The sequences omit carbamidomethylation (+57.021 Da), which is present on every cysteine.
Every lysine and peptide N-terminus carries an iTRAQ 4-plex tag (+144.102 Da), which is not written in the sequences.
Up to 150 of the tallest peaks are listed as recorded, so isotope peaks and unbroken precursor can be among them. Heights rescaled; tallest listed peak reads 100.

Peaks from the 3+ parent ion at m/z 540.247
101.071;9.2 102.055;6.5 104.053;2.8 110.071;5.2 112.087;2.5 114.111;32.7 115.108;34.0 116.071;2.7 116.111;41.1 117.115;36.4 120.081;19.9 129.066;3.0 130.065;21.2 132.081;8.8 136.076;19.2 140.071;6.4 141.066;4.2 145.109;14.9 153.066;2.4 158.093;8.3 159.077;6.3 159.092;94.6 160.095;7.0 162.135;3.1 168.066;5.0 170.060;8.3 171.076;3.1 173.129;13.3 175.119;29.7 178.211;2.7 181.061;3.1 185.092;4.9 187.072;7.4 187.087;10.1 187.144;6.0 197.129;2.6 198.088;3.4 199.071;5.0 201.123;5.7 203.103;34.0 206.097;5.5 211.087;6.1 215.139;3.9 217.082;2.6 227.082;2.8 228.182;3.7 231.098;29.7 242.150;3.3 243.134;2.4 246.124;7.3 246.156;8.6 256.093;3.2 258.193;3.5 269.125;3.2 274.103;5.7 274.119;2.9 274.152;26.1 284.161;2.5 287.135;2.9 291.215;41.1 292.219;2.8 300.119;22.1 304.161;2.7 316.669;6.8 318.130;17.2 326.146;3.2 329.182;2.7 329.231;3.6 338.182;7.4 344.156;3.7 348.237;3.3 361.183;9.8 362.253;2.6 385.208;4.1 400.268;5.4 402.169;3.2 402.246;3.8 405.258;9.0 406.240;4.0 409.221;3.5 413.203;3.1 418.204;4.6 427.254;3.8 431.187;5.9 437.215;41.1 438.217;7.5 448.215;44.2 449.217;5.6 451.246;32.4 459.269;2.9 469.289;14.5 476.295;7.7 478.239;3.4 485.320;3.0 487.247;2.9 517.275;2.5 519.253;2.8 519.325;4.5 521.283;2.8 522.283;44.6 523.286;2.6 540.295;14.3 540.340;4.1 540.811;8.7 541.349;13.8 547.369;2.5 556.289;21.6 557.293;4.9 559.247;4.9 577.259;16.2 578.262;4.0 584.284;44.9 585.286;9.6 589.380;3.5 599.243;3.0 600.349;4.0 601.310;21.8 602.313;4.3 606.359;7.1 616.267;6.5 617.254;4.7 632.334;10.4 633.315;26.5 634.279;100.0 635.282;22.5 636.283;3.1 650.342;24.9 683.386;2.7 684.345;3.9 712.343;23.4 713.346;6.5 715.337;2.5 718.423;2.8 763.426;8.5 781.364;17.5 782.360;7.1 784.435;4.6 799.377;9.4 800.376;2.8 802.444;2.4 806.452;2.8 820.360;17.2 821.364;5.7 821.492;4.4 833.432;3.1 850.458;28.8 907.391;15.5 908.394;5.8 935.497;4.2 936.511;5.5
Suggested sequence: EYFQSWGESGER
Confidence: 99%
Modified residues: only the fixed ones; Calculated monoisotopic mass: 1617.7181 Da; Intensity explained: 55%; Cleavages seen: 11 of 11; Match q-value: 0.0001; Taxon: Mus musculus; Neutral mass: 1617.719 Da; Order not shown by the fragments: none
Fragment assignments: 101.071 = imm. Q | 102.055 = imm. E | 112.087 = imm. R-NH3 | 114.111 = tag reporter | 115.108 = tag reporter | 116.111 = tag reporter | 117.115 = tag reporter | 120.081 = imm. F | 136.076 = imm. Y | 145.109 = tag ion | 158.093 = y1-NH3 | 159.077 = int GE-CO | 159.092 = imm. W | 160.095 = imm. W M+1 | 175.119 = y1 | 187.072 = int GE | 199.071 = int ES-H2O | 217.082 = int ES | 246.124 = int SW-CO | 246.156 = a1 | 256.093 = int GES-H2O | 274.103 = int GES | 274.119 = int SW | 274.152 = b1 | 287.135 = y2-NH3 | 304.161 = y2 | 344.156 = y3-NH3 | 361.183 = y3 | 402.169 = y7-NH3^2+ | 409.221 = a2 | 431.187 = y4-NH3 | 437.215 = b2 | 438.217 = b2 M+1 | 448.215 = y4 | 449.217 = y4 M+1 | 556.289 = a3 | 557.293 = a3 M+1 | 559.247 = y5-H2O | 577.259 = y5 | 578.262 = y5 M+1 | 584.284 = b3 | 585.286 = b3 M+1 | 616.267 = y6-H2O | 617.254 = y6-NH3 | 634.279 = y6 | 635.282 = y6 M+1 | 636.283 = y6 M+2 | 684.345 = a4 | 712.343 = b4 | 713.346 = b4 M+1 | 781.364 = b5-H2O | 799.377 = b5 | 800.376 = b5 M+1 | 820.360 = y7 | 821.364 = y7 M+1 | 907.391 = y8 | 908.394 = y8 M+1

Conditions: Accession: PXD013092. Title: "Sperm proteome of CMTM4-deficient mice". Source species: Mus musculus. Recorded for this sample: material: sperm; itraq mix: Cmtm4 knockout and wild type. Protease: trypsin. Acquired on Q Exactive.